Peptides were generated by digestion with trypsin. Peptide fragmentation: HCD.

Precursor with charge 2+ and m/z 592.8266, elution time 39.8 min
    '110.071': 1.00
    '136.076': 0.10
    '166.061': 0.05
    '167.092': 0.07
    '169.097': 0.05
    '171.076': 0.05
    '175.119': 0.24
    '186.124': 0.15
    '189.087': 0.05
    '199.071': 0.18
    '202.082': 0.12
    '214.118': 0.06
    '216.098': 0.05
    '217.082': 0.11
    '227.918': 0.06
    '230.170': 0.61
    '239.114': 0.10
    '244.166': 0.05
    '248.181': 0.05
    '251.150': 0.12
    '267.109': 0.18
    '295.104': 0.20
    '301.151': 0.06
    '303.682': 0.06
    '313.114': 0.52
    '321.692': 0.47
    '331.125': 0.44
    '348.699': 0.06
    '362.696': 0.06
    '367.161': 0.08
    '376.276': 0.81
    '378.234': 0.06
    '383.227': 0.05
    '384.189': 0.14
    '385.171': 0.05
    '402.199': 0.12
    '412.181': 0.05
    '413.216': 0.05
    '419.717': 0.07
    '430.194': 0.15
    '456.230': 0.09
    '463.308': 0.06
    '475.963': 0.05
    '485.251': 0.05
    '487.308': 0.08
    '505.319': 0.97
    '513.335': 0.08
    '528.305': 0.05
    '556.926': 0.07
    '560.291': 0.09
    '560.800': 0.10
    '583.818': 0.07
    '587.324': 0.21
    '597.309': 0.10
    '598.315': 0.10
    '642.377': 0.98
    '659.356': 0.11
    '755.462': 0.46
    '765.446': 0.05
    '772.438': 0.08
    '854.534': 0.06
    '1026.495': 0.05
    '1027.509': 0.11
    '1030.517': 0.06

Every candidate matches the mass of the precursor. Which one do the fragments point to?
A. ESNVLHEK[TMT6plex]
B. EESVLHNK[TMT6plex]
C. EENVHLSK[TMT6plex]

Answer: A (ESNVLHEK[TMT6plex]).

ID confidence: firm, 99%
Fragment assignments: {"H immonium": 110.071, "internal-NV-CO": 186.124, "a2": 189.087, "b2-H2O": 199.071, "internal-SN": 202.082, "internal-NV": 214.118, "b2": 217.082, "tag ion": 230.170, "internal-HE-CO": 239.114, "internal-LH": 251.150, "internal-HE": 267.109, "internal-SNV": 301.151, "b3-H2O": 313.114, "b3": 331.125, "y1": 376.276, "y4²⁺": 378.234, "a4": 402.199, "b4-H2O": 412.181, "b4": 430.194, "y2-H2O": 487.308, "y2": 505.319, "y7²⁺": 528.305, "precursor-H2O²⁺": 583.818, "y3": 642.377, "y4": 755.462, "y5": 854.534}